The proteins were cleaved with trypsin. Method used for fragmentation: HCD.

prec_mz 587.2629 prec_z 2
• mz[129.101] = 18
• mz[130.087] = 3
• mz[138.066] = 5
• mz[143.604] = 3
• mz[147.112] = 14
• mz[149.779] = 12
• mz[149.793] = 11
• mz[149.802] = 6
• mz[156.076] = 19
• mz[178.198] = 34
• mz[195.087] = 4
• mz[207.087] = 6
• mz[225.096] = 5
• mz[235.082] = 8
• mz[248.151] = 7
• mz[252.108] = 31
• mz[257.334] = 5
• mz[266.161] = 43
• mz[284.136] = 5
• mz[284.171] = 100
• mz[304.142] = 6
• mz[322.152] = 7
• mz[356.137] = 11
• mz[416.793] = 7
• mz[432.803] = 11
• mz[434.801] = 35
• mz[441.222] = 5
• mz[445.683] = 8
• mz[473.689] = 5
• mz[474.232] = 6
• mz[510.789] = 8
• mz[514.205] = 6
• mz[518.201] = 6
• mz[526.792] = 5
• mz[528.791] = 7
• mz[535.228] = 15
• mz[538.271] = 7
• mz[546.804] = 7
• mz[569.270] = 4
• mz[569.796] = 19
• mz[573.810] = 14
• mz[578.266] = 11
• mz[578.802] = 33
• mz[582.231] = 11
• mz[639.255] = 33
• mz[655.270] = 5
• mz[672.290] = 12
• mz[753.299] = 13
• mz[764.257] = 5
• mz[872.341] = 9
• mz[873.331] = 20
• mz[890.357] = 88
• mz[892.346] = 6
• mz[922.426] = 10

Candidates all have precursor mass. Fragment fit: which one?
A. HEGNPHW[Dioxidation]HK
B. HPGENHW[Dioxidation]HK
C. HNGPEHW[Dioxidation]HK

HNGPEHW[Dioxidation]HK (C). Ion matches (b and y): 7 for A, 7 for B and 9 for C.

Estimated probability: 90%
Labelled peaks: y2 = 284.171, b7 = 890.357, y2-18 = 266.161, b2 = 252.108, b7-17 = 873.331, y1-18 = 129.101, b5 = 535.228, y1 = 147.112, b6 = 672.290, prec-18^2 = 578.266, int. HW[Dioxidation] = 356.137, int. PEHW[Dioxidation] = 582.231, y7 = 922.426, b7-18 = 872.341, b7^2 = 445.683, b2-17 = 235.082, b8^2 = 514.205, b5-17 = 518.201, b6-17 = 655.270, y1-17 = 130.087